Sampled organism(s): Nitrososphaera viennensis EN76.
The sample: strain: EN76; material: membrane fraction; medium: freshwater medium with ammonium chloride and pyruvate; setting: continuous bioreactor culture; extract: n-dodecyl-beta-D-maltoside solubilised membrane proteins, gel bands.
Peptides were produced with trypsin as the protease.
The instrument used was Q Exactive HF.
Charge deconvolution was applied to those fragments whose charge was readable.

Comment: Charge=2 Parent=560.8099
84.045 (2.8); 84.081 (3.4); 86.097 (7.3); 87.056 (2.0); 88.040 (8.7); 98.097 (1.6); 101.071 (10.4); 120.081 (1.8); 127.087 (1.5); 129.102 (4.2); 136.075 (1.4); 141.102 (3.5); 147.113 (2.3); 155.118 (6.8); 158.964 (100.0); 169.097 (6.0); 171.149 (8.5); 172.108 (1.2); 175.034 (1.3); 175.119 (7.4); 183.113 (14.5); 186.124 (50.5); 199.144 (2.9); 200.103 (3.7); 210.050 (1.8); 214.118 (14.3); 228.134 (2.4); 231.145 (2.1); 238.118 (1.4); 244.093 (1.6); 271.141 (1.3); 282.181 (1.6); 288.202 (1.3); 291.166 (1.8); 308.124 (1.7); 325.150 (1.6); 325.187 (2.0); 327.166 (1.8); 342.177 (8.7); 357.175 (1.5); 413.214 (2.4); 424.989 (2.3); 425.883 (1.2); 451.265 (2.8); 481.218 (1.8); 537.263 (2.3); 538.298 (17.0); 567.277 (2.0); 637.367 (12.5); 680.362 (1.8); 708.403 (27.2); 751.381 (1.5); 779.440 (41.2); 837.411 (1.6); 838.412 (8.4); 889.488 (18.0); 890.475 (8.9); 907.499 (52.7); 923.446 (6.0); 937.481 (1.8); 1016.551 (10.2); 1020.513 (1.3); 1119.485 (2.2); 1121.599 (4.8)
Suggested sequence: NVQAAVSYLR
Certainty: 0.99
Not ruled out: none
Modifications: none
Theoretical neutral mass: 1119.6037 Da
Mass error: +1.4 ppm
Share of listed intensity explained: 56%
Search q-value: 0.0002
From protein: Putative dienelactone hydrolase family (NVIE_024180, A0A060HMH0)
Protein positions: 137-146
Order not fixed by the main ion series: N1-V2
Assigned peaks:
84.045	imm Q-NH3
86.097	imm L/I
87.056	a1+
101.071	imm Q
136.075	imm Y
172.108	int(QA-CO)
175.119	y1+
186.124	a2+
200.103	int(QA)
214.118	b2+
228.134	int(VQ)
271.141	int(QAA)
288.202	y2+
325.150	b3-NH3+
342.177	b3+
413.214	b4+
451.265	y3+
538.298	y4+
637.367	y5+
708.403	y6+
779.440	y7+
889.488	y8-H2O+
890.475	y8-NH3+
907.499	y8+